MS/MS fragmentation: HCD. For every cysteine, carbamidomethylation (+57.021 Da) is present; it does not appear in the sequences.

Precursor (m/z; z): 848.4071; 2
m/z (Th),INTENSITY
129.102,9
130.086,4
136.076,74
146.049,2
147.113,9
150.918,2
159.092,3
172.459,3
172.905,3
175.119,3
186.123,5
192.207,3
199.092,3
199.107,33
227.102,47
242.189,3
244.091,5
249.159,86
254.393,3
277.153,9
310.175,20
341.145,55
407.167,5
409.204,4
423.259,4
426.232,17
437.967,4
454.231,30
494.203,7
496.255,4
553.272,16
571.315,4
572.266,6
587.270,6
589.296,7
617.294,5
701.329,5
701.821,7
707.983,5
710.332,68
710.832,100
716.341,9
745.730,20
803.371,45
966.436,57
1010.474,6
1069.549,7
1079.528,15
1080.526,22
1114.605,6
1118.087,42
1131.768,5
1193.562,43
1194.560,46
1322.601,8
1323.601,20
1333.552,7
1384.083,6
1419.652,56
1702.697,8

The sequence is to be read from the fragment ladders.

Neutral precursor mass: 1694.800 Da, from m/z 848.4071 at charge 2+.

The y ladder begins at 19.018 (water plus a proton) and is read from the C-terminus:
y1 147.113: +128.095 = K
y2 310.175: +163.062 = Y
y3 496.255: +186.080 = W
y4 553.272: +57.017 = G
y5 716.341: +163.069 = Y
y6 803.371: +87.030 = S
y7 966.436: +163.065 = Y
y8 1079.528: +113.092 = L/I
y9 1193.562: +114.034 = N
y10 1322.601: +129.039 = E
y11 1419.652: +97.051 = P
End of the y ladder to MH+: 276.15 = a gap, perhaps L/I + Y

The b series goes from the N-terminus, and its starting value is a proton (1.007):
b2 277.153: +276.146 = a gap, perhaps L/I + Y
b ion 617.294: +340.141 = a gap of unknown composition

Combined: [gap 276.146]PENLYSYGWYK. These steps give only the mass of each gap. I and L are not distinguished.

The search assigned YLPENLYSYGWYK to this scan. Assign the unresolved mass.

276.146: YL, 276.147 by calculation
Calculated mass 1694.798 Da; observed 1694.800 Da.

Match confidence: 0.99
Interpreted peaks: 129.10 y1-H2O, 130.09 y1-NH3, 136.08 imm. Y, 147.11 y1, 159.09 imm. W, 199.11 internal PE-CO, 227.10 internal PE, 244.09 internal EN, 249.16 a2, 277.15 b2, 310.18 y2, 341.15 internal PEN, 454.23 internal LPEN, 494.20 internal SYGW, 496.26 y3, 553.27 y4, 589.30 a5, 617.29 b5, 701.33 y11-H2O²⁺, 701.82 y11-NH3²⁺, 710.33 y11²⁺, 710.83 y11²⁺ 13C, 716.34 y5, 803.37 y6, 966.44 y7, 1079.53 y8, 1193.56 y9, 1194.56 y9 13C, 1322.60 y10, 1419.65 y11